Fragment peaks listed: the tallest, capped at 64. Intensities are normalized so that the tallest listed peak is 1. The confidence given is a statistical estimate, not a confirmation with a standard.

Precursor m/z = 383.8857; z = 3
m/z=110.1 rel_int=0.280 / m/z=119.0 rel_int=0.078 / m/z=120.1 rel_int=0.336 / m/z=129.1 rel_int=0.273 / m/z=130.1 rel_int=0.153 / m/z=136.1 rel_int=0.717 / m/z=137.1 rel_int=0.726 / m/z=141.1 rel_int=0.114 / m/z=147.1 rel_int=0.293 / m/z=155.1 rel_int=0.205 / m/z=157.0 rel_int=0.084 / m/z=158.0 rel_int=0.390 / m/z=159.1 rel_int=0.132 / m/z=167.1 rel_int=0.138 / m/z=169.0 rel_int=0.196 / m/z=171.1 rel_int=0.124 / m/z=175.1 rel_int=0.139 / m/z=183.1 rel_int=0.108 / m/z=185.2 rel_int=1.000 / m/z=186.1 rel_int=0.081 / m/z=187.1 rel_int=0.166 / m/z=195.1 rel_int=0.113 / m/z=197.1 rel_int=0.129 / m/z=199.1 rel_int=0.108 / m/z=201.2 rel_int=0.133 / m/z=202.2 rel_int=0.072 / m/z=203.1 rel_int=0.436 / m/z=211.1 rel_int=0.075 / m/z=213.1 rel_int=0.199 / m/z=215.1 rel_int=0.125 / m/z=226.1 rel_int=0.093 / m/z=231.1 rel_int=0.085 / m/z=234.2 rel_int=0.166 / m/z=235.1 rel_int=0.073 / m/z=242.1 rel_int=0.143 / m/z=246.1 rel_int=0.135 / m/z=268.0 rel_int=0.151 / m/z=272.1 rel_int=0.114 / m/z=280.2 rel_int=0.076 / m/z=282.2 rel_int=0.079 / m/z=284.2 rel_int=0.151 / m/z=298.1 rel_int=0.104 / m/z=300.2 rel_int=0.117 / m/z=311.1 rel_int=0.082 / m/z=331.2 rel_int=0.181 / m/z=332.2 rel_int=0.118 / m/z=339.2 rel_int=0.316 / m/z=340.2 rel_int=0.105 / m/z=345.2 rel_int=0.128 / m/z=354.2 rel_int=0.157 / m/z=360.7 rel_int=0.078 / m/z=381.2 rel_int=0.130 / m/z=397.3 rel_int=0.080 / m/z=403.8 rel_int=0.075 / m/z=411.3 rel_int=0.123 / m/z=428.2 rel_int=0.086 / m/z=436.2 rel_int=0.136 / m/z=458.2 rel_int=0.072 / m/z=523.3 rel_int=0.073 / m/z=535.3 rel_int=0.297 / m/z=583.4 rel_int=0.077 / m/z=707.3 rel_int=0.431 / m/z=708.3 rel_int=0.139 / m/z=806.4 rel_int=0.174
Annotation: y1 at 185.2, y2 at 300.2, y3 at 436.2, y4 at 535.3, y6 at 707.3, y6 2+ at 354.2, y7 at 806.4, y7 2+ at 403.8, b2 at 231.1, y1-H2O at 167.1, y2-H2O at 282.2, b2-H2O at 213.1, a2 at 203.1, y6 iso1 at 708.3
Top candidate: MVLVGDVK[+8.0142]DR[+10.0083]
ID confidence: 0.99
PTMs: a heavy SILAC label on K8 and a heavy SILAC label on R10
Molecular formula: C36[13C]12H86N8[15N]6O15S
Backbone bonds with an ion: 7 of 9
Observed mass: 1148.635 Da
Residues whose order the peaks leave open: M1-V2, G5-D6

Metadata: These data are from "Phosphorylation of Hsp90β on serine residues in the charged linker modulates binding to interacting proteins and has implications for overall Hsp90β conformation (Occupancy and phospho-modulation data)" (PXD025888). The sample is from Homo sapiens. The instrument used was Orbitrap Fusion. MS2 resolution: low (0.5 m/z tolerance).